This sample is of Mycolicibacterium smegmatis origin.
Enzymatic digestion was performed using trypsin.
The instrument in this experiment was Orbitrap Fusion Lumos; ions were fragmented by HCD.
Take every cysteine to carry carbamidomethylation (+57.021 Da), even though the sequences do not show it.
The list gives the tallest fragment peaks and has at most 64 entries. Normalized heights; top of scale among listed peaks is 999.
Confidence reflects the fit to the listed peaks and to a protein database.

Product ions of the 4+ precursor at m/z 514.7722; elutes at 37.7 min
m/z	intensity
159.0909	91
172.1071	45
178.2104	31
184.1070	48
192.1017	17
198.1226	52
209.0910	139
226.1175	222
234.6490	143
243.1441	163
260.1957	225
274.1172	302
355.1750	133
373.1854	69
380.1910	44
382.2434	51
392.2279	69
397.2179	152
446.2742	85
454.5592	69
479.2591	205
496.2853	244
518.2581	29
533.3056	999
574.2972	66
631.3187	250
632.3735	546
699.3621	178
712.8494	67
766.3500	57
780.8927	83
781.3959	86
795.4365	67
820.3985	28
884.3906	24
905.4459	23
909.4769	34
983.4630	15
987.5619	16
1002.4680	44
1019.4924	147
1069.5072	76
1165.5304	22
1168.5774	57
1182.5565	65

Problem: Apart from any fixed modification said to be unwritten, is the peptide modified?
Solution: Negative.

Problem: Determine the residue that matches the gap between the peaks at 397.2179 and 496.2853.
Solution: The gap comes to 99.0674. The residue that fits is valine (V), residue mass 99.0684.

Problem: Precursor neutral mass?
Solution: With 1.00728 as the proton mass, (m/z − 1.00728) × 4 = 2055.060 Da.

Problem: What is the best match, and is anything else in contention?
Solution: {"NKPGVYTKVCNYVSWIK": "confident, 99%"}

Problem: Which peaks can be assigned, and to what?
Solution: 159.0909 W immonium, 226.1175 b2-NH3, 243.1441 b2, 260.1957 y2, 274.1172 SW internal, 355.1750 VSW-H2O internal, 373.1854 VSW internal, 380.1910 b4-NH3, 382.2434 KPGV internal, 397.2179 b4, 446.2742 y3, 479.2591 b5-NH3, 496.2853 b5, 518.2581 PGVYT internal, 533.3056 y4, 574.2972 b10++, 631.3187 b11++, 632.3735 y5, 699.3621 y11++, 712.8494 b12++, 780.8927 y12++, 781.3959 y12++ isotope, 795.4365 y6, 909.4769 y7, 987.5619 b9, 1069.5072 y8, 1168.5774 y9